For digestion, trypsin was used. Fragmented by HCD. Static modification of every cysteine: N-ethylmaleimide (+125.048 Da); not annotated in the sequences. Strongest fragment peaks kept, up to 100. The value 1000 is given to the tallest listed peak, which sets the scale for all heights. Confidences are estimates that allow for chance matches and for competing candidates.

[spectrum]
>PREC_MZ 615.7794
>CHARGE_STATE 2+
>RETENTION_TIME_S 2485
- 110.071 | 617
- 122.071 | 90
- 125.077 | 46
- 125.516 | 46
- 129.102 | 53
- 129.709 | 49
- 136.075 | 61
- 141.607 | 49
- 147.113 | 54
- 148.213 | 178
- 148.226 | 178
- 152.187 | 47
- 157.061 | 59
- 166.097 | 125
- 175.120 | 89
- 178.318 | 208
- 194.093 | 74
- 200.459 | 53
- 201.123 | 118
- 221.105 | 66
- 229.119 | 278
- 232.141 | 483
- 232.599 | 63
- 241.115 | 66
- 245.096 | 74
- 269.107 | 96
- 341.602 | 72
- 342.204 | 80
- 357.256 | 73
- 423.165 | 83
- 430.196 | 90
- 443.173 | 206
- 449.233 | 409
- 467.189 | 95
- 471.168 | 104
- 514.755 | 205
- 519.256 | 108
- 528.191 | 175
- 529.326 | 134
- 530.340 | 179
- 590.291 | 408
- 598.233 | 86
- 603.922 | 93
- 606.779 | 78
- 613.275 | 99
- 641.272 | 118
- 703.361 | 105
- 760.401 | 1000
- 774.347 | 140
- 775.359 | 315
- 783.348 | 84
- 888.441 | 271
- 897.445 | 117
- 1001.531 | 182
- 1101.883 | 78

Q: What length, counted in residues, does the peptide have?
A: Its length is 12 residues.

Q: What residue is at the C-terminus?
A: Arginine (R).

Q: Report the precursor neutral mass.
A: Computed: 1229.544 Da. Method: (m/z − 1.00728) × 2.

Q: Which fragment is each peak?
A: 175.12 is y1 +R | 232.14 is y2 +G | 519.26 is y5 +ATD | 590.29 is y6 +A | 760.40 is y8 +GI | 897.45 is y9 +H | 449.23 is y9^2 | 514.76 is y10^2 +M | 471.17 is b4 | 528.19 is b5 +G | 641.27 is b6 +I | 783.35 is b8 +AA | 443.17 is a4 | 613.28 is a6 | 606.78 is p-H2O^2 | 241.12 is int(MH-CO) | 269.11 is int(MH) | 110.07 is immonium H

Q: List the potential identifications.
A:
* SDMHGIAATDGR 99%

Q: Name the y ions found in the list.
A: y1, y2, y5, y6, y8, y9 and y10.

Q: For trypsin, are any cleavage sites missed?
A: It has none.